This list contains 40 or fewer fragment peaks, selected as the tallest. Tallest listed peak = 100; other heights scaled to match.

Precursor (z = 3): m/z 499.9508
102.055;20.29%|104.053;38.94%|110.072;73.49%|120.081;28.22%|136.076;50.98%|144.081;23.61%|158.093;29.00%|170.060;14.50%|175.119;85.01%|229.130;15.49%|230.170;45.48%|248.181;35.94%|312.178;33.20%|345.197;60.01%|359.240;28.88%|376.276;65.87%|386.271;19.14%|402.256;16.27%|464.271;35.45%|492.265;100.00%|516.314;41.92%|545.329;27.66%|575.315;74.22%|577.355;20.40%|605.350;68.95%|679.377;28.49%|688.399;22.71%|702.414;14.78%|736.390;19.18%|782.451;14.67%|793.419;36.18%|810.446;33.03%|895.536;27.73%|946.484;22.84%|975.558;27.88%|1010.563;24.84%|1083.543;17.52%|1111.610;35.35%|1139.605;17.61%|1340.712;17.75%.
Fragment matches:
175.119: y1
359.240: y3
575.315: y5
688.399: y6
386.271: b1
810.446: b4
1010.563: b6
1139.605: b7
158.093: y1-NH3
229.130: y2-NH3
516.314: b2-NH3
679.377: b3-NH3
793.419: b4-NH3
782.451: a4
1111.610: a7
102.055: imm E
120.081: imm F
136.076: imm Y
230.170: intact tag
Call: [TMT6plex]-RFYNLSEIAR
Estimated confidence: 99%
Chemical formula: C65[13C]4H109N18[15N]O18; Calculated mass: 1496.8303 Da; Precursor mass error: +0.2 ppm; Explained intensity: 46%; Bond coverage: 6 of 9; Protein match: Bacterial non-heme ferritin (ftnA, Q99SZ3); Position in protein: 100-109; Species: Staphylococcus aureus; Residues whose order the peaks leave open: F2-N4, I8-A9

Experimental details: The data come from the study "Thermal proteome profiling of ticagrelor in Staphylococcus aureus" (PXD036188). The sample was obtained from Staphylococcus aureus. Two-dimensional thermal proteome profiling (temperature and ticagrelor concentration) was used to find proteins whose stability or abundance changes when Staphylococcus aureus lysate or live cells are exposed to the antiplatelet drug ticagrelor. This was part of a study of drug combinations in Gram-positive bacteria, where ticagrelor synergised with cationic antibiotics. Cells or lysate treated with ticagrelor doses, heated across a temperature range; soluble protein collected, processed by modified SP3, trypsin-digested, TMT-labelled, analysed by shotgun LC-MS/MS on a Q Exactive Orbitrap. Sample conditions: tmt mix: ticagrelor doses and temperatures (2D thermal proteome profiling). Digestion enzyme: trypsin. Source instrument: Q Exactive.